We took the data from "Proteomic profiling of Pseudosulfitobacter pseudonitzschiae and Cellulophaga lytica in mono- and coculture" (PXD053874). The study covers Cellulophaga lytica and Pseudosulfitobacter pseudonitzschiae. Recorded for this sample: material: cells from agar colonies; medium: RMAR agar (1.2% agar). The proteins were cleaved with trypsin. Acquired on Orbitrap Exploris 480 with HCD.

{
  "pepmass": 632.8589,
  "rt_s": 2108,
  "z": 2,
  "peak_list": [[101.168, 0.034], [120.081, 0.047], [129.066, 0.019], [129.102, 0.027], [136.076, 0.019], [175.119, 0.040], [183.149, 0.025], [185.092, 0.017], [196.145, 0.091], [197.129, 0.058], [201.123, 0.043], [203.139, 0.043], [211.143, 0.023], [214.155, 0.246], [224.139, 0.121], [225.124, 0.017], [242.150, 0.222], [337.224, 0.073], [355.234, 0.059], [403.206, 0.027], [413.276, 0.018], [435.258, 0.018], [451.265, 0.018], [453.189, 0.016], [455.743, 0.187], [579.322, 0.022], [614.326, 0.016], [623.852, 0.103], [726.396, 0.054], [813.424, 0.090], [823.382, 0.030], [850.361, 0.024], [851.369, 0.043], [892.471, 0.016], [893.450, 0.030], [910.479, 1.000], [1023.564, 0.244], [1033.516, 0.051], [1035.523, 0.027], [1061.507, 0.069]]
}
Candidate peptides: {"QIIPSFQYIR": "confident, 99%"}
Formula: C60H93N15O15 | Calculated mass: 1263.6976 Da | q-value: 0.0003 | Organism: Cellulophaga lytica
Marked peaks:
175.12  y1+
451.27  y3+
579.32  y4+
726.40  y5+
813.42  y6+
910.48  y7+
455.74  y7++
1023.56  y8+
242.15  b2+
355.23  b3+
892.47  y7-H2O+
893.45  y7-NH3+
224.14  b2-H2O+
225.12  b2-NH3+
337.22  b3-H2O+
435.26  b4-NH3+
214.16  a2+
623.85  parent-H2O++
183.15  internal IP-CO
185.09  internal PS
211.14  internal IP
120.08  imm F
136.08  imm Y